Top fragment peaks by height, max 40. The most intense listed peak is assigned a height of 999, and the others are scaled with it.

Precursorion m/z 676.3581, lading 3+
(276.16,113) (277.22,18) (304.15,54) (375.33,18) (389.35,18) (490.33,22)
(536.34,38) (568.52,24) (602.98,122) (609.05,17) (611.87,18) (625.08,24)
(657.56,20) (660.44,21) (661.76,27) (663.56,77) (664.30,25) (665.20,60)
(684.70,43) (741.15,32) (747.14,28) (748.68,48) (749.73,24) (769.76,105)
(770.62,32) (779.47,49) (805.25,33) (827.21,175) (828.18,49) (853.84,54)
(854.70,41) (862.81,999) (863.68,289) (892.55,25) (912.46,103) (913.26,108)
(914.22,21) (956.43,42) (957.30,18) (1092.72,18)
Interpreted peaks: y2 = 276.16, b2 = 304.15, b4 = 490.33, y4 = 536.34, b10^2+ = 568.52, b11^2+ = 625.08, b6 = 660.44, y12^2+ = 741.15, y13^2+ = 769.76, y6 = 779.47, y14^2+ = 827.21, y15^2+ = 862.81, y7 = 892.55, y16^2+ = 912.46
Peptide call: (cam)-FVADGIFKAELNEFLTR (85%)
Chemical formula: C94H143N23O27
Calculated monoisotopic mass: 2026.0524 Da
Mass error: +0.0 ppm
Matched intensity: 58%
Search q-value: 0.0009
Order not fixed by the main ion series: F7-E10, N12-E13, F14-L15, T16-R17

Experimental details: The study covers Homo sapiens and Mus musculus. Conditions of this sample: method: CID, ion trap MS/MS peak list (MaxQuant). Protein digestion was performed with trypsin. MS2 resolution: low (0.5 m/z tolerance).